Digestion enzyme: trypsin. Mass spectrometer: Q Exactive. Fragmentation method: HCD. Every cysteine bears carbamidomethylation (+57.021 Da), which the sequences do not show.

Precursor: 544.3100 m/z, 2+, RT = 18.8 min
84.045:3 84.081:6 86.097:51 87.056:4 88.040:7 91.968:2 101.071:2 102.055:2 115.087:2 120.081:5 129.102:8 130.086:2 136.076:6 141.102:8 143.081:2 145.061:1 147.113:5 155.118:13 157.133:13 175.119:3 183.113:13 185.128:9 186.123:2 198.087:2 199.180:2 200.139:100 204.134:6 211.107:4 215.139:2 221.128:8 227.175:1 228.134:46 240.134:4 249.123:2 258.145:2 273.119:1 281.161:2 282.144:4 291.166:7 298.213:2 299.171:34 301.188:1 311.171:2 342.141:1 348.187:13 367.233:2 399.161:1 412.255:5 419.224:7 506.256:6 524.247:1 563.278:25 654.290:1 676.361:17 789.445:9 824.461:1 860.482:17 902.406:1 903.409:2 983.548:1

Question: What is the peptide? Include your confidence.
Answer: NIALLGSAGSGK (high, 99%)

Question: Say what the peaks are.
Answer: 200.139: a2, 86.097: imm L/I, 228.134: b2, 299.171: b3, 563.278: y7, 860.482: y10, 676.361: y8, 348.187: y4, 157.133: IA-CO internal, 789.445: y9, 185.128: IA internal, 129.102: y1-H2O, 291.166: y3, 419.224: y5, 204.134: y2, 506.256: y6, 84.081: imm K-NH3, 147.113: y1, 412.255: b4, 282.144: y7++, 87.056: a1, 211.107: b2-NH3, 240.134: LGS-H2O internal, 186.123: y2-H2O, 298.213: IAL internal, 130.086: y1-NH3, 199.180: LL-CO internal, 258.145: LGS internal, 281.161: b3-H2O, 273.119: GSAG internal, 227.175: LL internal, 145.061: GS internal

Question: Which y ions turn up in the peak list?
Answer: y1, y2, y3, y4, y5, y6, y7, y8, y9 and y10.

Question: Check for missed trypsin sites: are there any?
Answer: None were missed.